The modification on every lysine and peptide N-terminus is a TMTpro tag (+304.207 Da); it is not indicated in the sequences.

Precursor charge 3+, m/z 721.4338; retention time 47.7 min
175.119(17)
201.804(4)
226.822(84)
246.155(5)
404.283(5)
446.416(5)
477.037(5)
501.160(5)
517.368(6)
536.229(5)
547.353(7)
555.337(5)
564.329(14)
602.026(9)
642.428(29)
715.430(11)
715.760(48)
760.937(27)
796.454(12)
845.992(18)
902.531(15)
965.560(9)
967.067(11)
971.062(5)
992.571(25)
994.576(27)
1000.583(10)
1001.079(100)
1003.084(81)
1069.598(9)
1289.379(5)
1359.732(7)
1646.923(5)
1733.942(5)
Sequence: REAKPTNDAVLIAR - 99%
Chemical formula: C82[13C]14H166N24[15N]4O27; Calculated monoisotopic mass: 2161.2828 Da; Precursor mass error: -1.5 ppm; Matched intensity: 31%; Backbone bonds with an ion: 7 of 13; Protein match: Polyribonucleotide nucleotidyltransferase (pnp, Q6MMS2); Position in protein: 77-90; Precursor neutral mass: 2161.280 Da; Order taken from the database: R1-K4, P5-D8
What each peak is:
prec-NH3³⁺: 715.760
y6: 642.428
b8²⁺: 760.937
b10²⁺: 845.992
y1: 175.119
b11²⁺: 902.531
b9²⁺: 796.454
prec-H2O³⁺: 715.430
y10: 1069.598
b4²⁺: 547.353
y2: 246.155

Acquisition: The specimen is from Bdellovibrio bacteriovorus HD100. Conditions of this sample: strain: HD100 and K-12 MG1655; material: cell pellet; genotype: wild type; medium: Ca/HEPES buffer. Protein cleavage by trypsin. Instrument used: Orbitrap Fusion Lumos.